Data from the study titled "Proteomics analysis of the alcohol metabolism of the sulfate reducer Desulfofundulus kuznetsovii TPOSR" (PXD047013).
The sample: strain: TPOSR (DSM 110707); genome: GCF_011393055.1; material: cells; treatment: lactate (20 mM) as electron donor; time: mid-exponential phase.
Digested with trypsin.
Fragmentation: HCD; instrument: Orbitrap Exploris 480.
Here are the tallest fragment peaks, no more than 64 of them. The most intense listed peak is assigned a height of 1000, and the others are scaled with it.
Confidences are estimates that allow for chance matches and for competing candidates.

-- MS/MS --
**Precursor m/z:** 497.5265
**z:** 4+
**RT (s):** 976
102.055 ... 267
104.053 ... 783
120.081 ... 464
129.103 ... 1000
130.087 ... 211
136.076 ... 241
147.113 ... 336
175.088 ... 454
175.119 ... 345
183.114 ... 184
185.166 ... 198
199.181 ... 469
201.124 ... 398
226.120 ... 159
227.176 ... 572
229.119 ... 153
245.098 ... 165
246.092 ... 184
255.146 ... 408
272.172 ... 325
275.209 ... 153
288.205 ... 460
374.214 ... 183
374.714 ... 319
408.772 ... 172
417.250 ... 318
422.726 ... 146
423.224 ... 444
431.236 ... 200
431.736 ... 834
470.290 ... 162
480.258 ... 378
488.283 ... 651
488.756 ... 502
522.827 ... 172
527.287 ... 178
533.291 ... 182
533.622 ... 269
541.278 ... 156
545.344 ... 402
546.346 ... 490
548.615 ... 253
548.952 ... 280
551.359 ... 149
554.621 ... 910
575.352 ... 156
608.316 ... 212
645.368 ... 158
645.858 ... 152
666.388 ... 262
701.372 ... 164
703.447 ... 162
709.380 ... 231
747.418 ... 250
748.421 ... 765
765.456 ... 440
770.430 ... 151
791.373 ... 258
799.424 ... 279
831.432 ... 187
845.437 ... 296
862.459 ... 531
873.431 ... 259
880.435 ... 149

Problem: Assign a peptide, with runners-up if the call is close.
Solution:
  ILVPM(ox)EDEVEIKDGKKK [99%]

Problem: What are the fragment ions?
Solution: 129.10 = y1-H2O, 554.62 = y14^3+, 104.05 = M immonium, 227.18 = b2, 199.18 = a2, 147.11 = y1, 799.42 = y14-CH4SO^2+, 102.06 = E immonium, 709.38 = y12^2+, 130.09 = y1-NH3, 831.43 = y14^2+, 522.83 = y9^2+, 408.77 = y7^2+, 703.45 = y6, 575.35 = y5, 275.21 = y2

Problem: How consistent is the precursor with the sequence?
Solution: +3.1 ppm, based on a calculated m/z of 497.5250.